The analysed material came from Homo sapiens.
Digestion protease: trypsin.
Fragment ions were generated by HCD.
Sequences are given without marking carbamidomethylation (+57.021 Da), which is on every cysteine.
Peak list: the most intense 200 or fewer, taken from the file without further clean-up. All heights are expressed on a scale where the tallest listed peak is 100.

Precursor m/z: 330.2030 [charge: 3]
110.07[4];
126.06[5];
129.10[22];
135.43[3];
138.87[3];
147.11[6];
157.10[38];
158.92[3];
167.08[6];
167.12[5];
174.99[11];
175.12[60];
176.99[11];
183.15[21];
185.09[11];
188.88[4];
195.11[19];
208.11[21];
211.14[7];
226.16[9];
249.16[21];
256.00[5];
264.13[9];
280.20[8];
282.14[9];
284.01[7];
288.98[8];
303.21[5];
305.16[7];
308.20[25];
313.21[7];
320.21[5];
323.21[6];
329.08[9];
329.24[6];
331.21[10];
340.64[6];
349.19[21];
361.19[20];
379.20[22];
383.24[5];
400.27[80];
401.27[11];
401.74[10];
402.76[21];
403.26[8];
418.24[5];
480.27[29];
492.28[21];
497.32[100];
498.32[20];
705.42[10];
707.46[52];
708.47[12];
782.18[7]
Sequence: PSPPLPPKR
How sure: 99%
Molecular formula: C46H77N13O11
Calculated monoisotopic mass: 987.5866 Da
Mass error: +0.6 ppm
Bonds covered: 7 of 8
Precursor neutral mass: 987.587 Da
Peak labels: [(157.10, "a2"), (167.08, "b2-H2O"), (167.12, "int. PP-CO"), (175.12, "y1"), (183.15, "int. PL-CO"), (185.09, "b2"), (195.11, "int. PP"), (211.14, "int. PL"), (226.16, "int. PK"), (249.16, "y4++"), (264.13, "b3-H2O"), (282.14, "b3"), (303.21, "y2"), (308.20, "int. PPL"), (323.21, "int. PPK"), (361.19, "b4-H2O"), (379.20, "b4"), (383.24, "y3-NH3"), (400.27, "y3"), (401.27, "y3 isotope"), (402.76, "y7++"), (403.26, "y7++ isotope"), (492.28, "b5"), (497.32, "y4"), (498.32, "y4 isotope"), (707.46, "y6")]